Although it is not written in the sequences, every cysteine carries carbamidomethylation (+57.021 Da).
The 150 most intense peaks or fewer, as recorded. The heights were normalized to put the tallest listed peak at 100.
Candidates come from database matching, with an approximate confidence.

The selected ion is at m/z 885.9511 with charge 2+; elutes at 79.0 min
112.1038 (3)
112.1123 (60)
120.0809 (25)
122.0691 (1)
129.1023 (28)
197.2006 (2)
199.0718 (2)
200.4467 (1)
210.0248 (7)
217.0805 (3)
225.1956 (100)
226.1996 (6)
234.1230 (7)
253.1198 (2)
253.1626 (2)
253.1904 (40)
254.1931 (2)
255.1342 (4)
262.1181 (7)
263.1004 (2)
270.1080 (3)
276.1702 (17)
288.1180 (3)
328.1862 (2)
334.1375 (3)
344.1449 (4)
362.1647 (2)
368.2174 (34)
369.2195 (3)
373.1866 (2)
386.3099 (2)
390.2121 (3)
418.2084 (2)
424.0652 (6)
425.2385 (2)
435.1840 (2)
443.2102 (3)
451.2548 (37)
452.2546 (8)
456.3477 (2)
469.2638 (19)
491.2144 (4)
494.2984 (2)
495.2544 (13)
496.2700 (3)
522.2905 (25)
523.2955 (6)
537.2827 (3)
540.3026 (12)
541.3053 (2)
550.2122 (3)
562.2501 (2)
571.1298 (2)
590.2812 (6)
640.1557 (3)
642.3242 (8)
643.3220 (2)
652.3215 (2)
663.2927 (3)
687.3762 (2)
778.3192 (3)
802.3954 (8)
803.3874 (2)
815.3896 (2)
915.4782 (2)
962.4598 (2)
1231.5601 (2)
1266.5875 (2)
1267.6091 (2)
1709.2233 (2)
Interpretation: (+26.02)-LLDTAFDLDVFKNFS, high
Mods: an acetaldehyde adduct on the N-terminus
Error: +0.0 ppm
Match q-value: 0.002
Protein match: 2-oxoglutarate dehydrogenase complex component E1 (OGDH, Q02218)
Species: Homo sapiens
Precursor neutral mass: 1769.888 Da
Fragment ions: 112.1123 = a1 | 120.0809 = imm F | 199.0718 = DT-H2O internal | 217.0805 = DT internal | 225.1956 = a2 | 226.1996 = a2 13C | 234.1230 = NF-CO internal | 253.1198 = y2 | 253.1904 = b2 | 254.1931 = b2 13C | 262.1181 = NF internal | 263.1004 = FD internal | 270.1080 = DTA-H2O internal | 276.1702 = FK internal | 288.1180 = DTA internal | 328.1862 = LDV internal | 334.1375 = AFD internal | 344.1449 = DLD internal | 368.2174 = b3 | 369.2195 = b3 13C | 390.2121 = FKN internal | 435.1840 = DTAF internal | 443.2102 = DLDV internal | 451.2548 = b4-H2O | 452.2546 = b4-H2O 13C | 469.2638 = b4 | 491.2144 = FDLD internal | 495.2544 = y4 | 522.2905 = b5-H2O | 523.2955 = b5-H2O 13C | 537.2827 = FKNF internal | 540.3026 = b5 | 541.3053 = b5 13C | 642.3242 = y5 | 643.3220 = y5 13C | 687.3762 = b6 | 802.3954 = b7 | 915.4782 = b8

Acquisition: Species of origin: Homo sapiens. Experimental condition: run type: fraction series; material: kidney cortex biopsy, pooled; fraction: gel slice 07. Digestion protease: trypsin. Mass spectrometer used: Q Exactive HF.